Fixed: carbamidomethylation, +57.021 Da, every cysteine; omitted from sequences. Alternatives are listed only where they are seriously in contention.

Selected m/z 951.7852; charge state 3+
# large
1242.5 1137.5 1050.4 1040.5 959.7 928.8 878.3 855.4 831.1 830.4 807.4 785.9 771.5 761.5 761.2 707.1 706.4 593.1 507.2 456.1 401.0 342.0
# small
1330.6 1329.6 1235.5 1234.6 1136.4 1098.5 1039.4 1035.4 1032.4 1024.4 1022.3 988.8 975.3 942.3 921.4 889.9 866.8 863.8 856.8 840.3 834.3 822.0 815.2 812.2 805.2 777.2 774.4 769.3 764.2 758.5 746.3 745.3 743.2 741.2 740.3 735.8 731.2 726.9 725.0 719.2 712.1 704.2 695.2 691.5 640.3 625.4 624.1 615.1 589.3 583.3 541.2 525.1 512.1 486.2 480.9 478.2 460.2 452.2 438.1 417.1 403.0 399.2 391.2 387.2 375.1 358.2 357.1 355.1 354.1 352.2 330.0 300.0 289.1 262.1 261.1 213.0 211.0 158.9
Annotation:
y4	478.2
y5	593.1
y6	706.4
y7	807.4
y9	1035.4
y10	1136.4
y11	1235.5
y13^2	704.2
b2	262.1
b3	391.2
b7	878.3
b8	975.3
y4-H2O	460.2
b4-H2O	486.2
Match: TCEIFNIPDQDLGDVTDITIDETTK [0.90]
PTMs: only the fixed ones; Molecular formula: C121H193N29O48S; Calculated monoisotopic mass: 2852.3274 Da; Explained intensity: 15%; Bonds covered: 12 of 24; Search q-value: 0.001; Organism: Trichodesmium erythraeum; Measured neutral mass: 2852.334 Da; Order not shown by the fragments: T1-C2, I4-I7, D9-L12, G13-D14, D17-I18, E22-K25

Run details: Origin (species): Trichodesmium erythraeum IMS101. Experimental condition: strain: IMS101. Protein digestion was performed with trypsin. MS used: Orbitrap Fusion. Fragment masses are of low resolution, good to about 0.5 m/z.